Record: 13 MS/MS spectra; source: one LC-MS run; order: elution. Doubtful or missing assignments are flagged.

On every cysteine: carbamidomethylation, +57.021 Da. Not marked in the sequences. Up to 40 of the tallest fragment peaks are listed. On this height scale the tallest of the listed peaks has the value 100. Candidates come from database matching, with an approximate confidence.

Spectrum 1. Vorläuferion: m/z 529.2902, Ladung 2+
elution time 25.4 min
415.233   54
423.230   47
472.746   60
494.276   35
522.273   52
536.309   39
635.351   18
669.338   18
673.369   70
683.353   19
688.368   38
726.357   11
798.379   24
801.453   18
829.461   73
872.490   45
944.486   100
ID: LDGVHIFEK
Confidence in the match: 99%
Other contenders: -
What each peak is: 423.230 [y3+], 536.309 [y4+], 673.369 [y5+], 829.461 [y7+], 415.233 [y7++], 944.486 [y8+], 472.746 [y8++], 522.273 [b5+], 635.351 [b6+], 494.276 [a5+]

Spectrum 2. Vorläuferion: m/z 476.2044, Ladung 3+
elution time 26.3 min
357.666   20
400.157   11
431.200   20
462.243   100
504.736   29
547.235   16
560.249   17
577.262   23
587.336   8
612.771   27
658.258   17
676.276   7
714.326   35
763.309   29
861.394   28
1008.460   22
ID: DSSEFFHDPSMK
Confidence in the match: 99%
Other contenders: -
What each peak is: 462.243 [y4+], 577.262 [y5+], 714.326 [y6+], 357.666 [y6++], 861.394 [y7+], 431.200 [y7++], 1008.460 [y8+], 504.736 [y8++], 612.771 [y10++]

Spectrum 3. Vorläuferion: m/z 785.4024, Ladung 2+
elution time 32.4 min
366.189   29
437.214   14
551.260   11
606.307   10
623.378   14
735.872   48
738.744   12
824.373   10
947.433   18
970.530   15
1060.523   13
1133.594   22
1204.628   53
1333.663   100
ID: VHEAYFAELYLSK
Confidence in the match: 99%
Other contenders: -
What each peak is: 623.378 [y5+], 970.530 [y8+], 1133.594 [y9+], 1204.628 [y10+], 1333.663 [y11+], 735.872 [y12++], 437.214 [b4+], 947.433 [b8+], 1060.523 [b9+]

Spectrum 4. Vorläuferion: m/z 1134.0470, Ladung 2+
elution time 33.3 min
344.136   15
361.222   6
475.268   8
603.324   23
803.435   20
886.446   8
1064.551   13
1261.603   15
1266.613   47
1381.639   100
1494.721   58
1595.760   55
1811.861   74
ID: VDEISQTIDSDNFTVQNSVR
Confidence in the match: 90%
Other contenders: -
What each peak is: 361.222 [y3+], 475.268 [y4+], 603.324 [y5+], 803.435 [y7+], 1064.551 [y9+], 1266.613 [y11+], 1381.639 [y12+], 1494.721 [y13+], 1595.760 [y14+], 886.446 [b8+]

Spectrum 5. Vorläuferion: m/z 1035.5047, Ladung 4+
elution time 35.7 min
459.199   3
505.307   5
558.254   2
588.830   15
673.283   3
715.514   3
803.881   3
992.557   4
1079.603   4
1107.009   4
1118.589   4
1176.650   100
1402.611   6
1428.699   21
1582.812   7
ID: LVAGEQAATSEKDQPSWSNPDM[Oxidation]VVDYQPSSSSLITIGSK
Confidence in the match: 60%
Other contenders: anything else (40%)
What each peak is: 505.307 [y5+], 992.557 [y10+], 1079.603 [y11+], 1176.650 [y12+], 588.830 [y12++], 1582.812 [y15+], 1428.699 [b14+]

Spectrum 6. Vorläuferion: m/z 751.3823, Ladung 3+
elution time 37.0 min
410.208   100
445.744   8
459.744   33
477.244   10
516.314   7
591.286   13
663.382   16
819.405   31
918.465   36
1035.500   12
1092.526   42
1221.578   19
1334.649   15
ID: LGREFSEVVKMQNQNDMVK
Confidence in the match: 60%
Other contenders: anything else (40%)
What each peak is: 1334.649 [y11+], 819.405 [b7+], 410.208 [b7++], 918.465 [b8+], 459.744 [b8++]

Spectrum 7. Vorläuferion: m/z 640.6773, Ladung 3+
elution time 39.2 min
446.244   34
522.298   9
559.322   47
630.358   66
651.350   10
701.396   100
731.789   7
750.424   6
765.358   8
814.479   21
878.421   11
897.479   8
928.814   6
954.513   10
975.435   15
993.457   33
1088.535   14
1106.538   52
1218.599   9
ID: EVTGAKYEDLLAAIEAAR
Confidence in the match: 90%
Other contenders: -
What each peak is: 559.322 [y5+], 630.358 [y6+], 701.396 [y7+], 814.479 [y8+], 878.421 [b8+], 993.457 [b9+], 1106.538 [b10+], 975.435 [b9-H2O+], 1088.535 [b10-H2O+]

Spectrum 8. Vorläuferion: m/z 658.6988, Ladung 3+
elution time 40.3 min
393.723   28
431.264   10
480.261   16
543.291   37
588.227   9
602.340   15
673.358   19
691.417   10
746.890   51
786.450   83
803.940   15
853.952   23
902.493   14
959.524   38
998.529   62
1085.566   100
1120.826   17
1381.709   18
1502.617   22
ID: GLPTLFFISPDPSKDAIR
Confidence in the match: 90%
Other contenders: -
What each peak is: 786.450 [y7+], 393.723 [y7++], 998.529 [y9+], 1085.566 [y10+], 543.291 [y10++], 673.358 [y12++], 746.890 [y13++], 853.952 [y15++], 902.493 [y16++]

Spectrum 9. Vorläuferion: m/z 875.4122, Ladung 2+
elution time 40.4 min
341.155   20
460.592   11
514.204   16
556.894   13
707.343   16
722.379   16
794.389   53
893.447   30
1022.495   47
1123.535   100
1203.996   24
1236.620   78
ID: [Acetyl]-MDPQLTEVSQQFER
Confidence in the match: 90%
Other contenders: -
What each peak is: 707.343 [y5+], 794.389 [y6+], 893.447 [y7+], 1022.495 [y8+], 1123.535 [y9+], 1236.620 [y10+], 514.204 [b4+], 722.379 [y12-H2O++]

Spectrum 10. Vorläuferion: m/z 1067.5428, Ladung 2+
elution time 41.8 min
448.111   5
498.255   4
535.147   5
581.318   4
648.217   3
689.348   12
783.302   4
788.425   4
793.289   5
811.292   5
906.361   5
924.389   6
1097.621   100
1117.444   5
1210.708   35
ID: ISCDGDYLLPVIVGDAAVEK
Confidence in the match: 90%
Other contenders: -
What each peak is: 689.348 [y7+], 788.425 [y8+], 1097.621 [y11+], 1210.708 [y12+], 811.292 [b7+], 924.389 [b8+], 793.289 [b7-H2O+], 906.361 [b8-H2O+], 783.302 [a7+], 448.111 [internal CDGD]

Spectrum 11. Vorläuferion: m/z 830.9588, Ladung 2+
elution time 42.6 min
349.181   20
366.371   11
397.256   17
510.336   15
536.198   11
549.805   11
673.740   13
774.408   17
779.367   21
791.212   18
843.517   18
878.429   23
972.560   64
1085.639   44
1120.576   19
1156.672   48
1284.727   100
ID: YGGVGAAIEYAVLHLK
Confidence in the match: 90%
Other contenders: -
What each peak is: 397.256 [y3+], 510.336 [y4+], 843.517 [y7+], 972.560 [y8+], 1085.639 [y9+], 1156.672 [y10+], 1284.727 [y12+]

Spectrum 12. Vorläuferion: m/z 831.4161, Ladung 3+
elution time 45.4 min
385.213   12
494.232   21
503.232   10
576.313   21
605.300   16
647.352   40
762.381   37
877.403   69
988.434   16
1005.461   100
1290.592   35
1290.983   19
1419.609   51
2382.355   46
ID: AAEIYGLEILEDGIQDDASNVTR
Confidence in the match: 90%
Other contenders: -
What each peak is: 576.313 [y5+], 647.352 [y6+], 762.381 [y7+], 877.403 [y8+], 1005.461 [y9+], 503.232 [y9++], 1290.592 [y12+], 1419.609 [y13+], 385.213 [b4+], 605.300 [b6+], 988.434 [y9-NH3+], 494.232 [y9-H2O++]

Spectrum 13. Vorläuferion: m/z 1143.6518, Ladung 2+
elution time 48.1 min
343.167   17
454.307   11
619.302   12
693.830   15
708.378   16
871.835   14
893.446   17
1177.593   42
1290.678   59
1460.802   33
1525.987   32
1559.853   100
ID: IINISSVVGLIGNIGQANYAAAK
Confidence in the match: 90%
Other contenders: -
What each peak is: 893.446 [y9+], 1177.593 [y12+], 1290.678 [y13+], 1559.853 [y16+], 454.307 [b4+]

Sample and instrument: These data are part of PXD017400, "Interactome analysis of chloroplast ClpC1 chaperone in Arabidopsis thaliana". The origin of the sample is Arabidopsis thaliana. Strep-Tactin XT affinity purification, SDS-PAGE, 6 gel slices per lane, in-gel trypsin digestion, nanoLC C18 100 min gradient, Q Exactive data-dependent MS/MS. Recorded for this sample: material: rosette leaf, StrepTactin affinity eluate. Peptides were generated by digestion with trypsin. Mass spectrometer used: Q Exactive.